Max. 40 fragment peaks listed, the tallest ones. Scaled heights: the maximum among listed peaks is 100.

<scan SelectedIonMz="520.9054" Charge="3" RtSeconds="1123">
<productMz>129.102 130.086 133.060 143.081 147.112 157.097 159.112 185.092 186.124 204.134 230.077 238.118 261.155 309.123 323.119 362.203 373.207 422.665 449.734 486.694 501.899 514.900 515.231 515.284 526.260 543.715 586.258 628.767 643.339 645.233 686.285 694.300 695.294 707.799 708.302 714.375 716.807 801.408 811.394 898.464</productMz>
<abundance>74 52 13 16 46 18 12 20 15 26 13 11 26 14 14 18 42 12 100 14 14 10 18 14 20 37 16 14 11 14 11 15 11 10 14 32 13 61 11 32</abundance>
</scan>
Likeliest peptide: GGDQQHAQQNLTGGK + a sodium ion in place of a proton (+21.982 Da) (site open) (confidence 90%)
Observed mass: 1559.694 Da
Ion assignments: y(1)-H2O (129.10); y(1)-NH3 (130.09); y(1) (147.11); y(2)-H2O (186.12); y(2) (204.13); y(3) (261.16); b(6)²⁺ (323.12); y(4) (362.20); b(8)²⁺ (422.67); y(9)-H2O²⁺ (449.73); b(9)²⁺ (486.69); y(14)³⁺ (501.90); prec-H2O³⁺ (514.90); prec-NH3³⁺ (515.23); b(10)²⁺ (543.72); b(6) (645.23); b(14)²⁺ (707.80); b(14)²⁺ 13C (708.30); y(9)-H2O (898.46)

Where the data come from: Species sampled: Marchantia polymorpha. The peptides result from digestion with trypsin. Acquired on Orbitrap Exploris 480 with HCD.